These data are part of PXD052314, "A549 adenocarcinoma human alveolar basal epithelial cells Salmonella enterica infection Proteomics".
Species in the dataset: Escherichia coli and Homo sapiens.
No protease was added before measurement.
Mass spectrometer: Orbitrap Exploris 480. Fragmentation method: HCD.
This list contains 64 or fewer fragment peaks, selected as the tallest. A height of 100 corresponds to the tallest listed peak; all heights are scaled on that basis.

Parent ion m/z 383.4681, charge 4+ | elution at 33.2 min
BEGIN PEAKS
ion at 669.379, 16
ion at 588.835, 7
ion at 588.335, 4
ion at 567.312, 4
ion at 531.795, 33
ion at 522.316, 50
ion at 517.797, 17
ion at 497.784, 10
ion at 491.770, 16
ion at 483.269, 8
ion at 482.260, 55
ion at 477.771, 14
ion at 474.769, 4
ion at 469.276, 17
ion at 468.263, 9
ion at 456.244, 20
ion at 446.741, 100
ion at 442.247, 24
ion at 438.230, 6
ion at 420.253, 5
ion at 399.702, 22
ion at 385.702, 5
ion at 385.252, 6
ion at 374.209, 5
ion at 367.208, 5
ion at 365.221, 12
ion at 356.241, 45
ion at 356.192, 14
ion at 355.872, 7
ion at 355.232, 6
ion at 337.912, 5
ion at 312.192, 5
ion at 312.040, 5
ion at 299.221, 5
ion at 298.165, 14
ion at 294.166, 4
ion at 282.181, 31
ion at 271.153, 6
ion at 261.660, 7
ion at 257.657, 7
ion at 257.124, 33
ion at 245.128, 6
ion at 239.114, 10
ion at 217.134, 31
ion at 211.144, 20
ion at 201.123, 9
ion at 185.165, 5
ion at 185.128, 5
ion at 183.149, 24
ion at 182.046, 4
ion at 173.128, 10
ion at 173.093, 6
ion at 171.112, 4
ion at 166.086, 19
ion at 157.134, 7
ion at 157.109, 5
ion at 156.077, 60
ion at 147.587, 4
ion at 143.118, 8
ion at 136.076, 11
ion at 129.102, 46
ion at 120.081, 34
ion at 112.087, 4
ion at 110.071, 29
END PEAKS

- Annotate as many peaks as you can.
  y1 +H at 156.077 | y2 +T at 257.124 | y3 +V at 356.192 | y4 +L at 469.276 | b2 +RH at 294.166 | b2^2 at 147.587 | b7^2 at 446.741 | b7^3 at 298.165 | b8^2 +A at 482.260 | b9^2 +V at 531.795 | b10^2 +L at 588.335 | y2-H2O at 239.114 | b7-NH3^2 at 438.230 | immonium H at 110.071 | immonium R-NH3 at 112.087

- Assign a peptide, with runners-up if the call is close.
  RHLDRVDAVLVTH - 99%

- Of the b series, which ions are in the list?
  b2, b7, b8, b9 and b10.

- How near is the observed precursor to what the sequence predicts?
  Compared with the calculated m/z (383.4679), the error amounts to +0.4 ppm.